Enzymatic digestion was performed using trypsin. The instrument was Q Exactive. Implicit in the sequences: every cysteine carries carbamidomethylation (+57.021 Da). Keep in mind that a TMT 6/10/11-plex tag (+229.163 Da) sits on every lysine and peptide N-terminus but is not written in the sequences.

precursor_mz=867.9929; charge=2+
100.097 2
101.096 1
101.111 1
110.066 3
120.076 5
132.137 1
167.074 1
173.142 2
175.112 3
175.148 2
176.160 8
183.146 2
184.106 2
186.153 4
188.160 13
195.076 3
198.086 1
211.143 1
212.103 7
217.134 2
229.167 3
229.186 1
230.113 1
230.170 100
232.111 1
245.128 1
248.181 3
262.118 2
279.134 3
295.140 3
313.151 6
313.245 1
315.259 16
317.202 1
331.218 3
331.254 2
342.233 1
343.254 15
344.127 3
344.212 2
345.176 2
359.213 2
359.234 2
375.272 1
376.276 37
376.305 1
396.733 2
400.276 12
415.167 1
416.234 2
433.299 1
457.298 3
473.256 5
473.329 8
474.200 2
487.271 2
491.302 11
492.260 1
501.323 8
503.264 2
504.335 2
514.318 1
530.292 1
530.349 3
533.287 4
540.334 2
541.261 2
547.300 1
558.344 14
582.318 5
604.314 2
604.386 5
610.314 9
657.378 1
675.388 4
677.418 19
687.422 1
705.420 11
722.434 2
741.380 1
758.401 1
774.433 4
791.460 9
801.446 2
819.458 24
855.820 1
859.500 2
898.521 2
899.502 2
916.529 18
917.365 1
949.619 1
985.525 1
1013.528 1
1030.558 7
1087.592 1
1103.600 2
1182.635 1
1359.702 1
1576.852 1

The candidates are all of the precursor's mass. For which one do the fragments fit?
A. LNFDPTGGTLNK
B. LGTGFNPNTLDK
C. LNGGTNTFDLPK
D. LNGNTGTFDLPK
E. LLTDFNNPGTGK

Result: B, LGTGFNPNTLDK.

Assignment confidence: 99%
Fragment ions: 230.170 is tag ion, 295.140 is int PNT-18, 313.151 is int PNT, 315.259 is a1, 343.254 is b1, 376.276 is y1, 400.276 is b2, 473.329 is a3, 491.302 is y2, 501.323 is b3, 530.349 is a4, 540.334 is b4-18, 541.261 is int PNTLD, 558.344 is b4, 604.386 is y3, 677.418 is a5, 687.422 is y4-18, 705.420 is b5, 791.460 is a6, 801.446 is b6-18, 819.458 is b6, 898.521 is y6-18, 899.502 is y6-17, 916.529 is y6, 1013.528 is b8-17, 1030.558 is b8, 1359.702 is b11